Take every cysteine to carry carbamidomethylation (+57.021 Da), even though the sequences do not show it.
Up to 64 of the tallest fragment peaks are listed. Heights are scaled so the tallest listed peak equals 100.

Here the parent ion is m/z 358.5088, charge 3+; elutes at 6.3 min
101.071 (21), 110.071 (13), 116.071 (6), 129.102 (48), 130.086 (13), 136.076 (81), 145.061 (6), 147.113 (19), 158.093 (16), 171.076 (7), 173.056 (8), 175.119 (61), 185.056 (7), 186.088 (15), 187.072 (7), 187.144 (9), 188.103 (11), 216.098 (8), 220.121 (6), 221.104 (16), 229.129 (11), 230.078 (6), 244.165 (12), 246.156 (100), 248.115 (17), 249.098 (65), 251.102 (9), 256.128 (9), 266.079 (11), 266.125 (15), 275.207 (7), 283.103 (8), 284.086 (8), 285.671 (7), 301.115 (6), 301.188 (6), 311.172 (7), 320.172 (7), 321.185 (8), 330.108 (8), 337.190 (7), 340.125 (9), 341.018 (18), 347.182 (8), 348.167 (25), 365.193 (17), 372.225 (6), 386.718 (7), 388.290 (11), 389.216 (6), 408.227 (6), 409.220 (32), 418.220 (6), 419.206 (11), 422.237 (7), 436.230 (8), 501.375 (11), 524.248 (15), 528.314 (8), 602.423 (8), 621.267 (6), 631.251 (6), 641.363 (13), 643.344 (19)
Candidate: QHVANDYAR - 99%
Chemical formula: C45H68N16O15
Precursor mass error: -0.4 ppm
Intensity explained: 57%
From protein: Lysosomal alpha-mannosidase (MAN2B1, O00754)
Location: 455-463
Taxon: Homo sapiens
Observed mass: 1072.505 Da
Residues whose order the peaks leave open: Q1-H2
Fragment ions: [(246.156, "y2"), (136.076, "imm. Y"), (249.098, "b2-NH3"), (175.119, "y1"), (409.220, "y3"), (348.167, "b3-NH3"), (101.071, "a1"), (365.193, "b3"), (248.115, "b2-H2O"), (158.093, "y1-NH3"), (524.248, "y4"), (186.088, "int. AN"), (266.125, "b2"), (110.071, "imm. H"), (419.206, "b4-NH3"), (229.129, "y2-NH3"), (347.182, "b3-H2O"), (436.230, "b4"), (301.115, "int. AND"), (418.220, "b4-H2O"), (621.267, "y5-NH3"), (230.078, "int. ND")]

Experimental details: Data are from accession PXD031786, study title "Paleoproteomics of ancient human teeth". Sample: Homo sapiens. Metaproteomes of ancient human teeth from historic sites were characterised by shotgun proteomics to identify human and microbial proteins and their origins. Several teeth were each analysed as multiple sub-samples, using an iterative database search strategy. Sample details: material: ancient tooth. enzyme=trypsin. Instrument used: Orbitrap Exploris 480.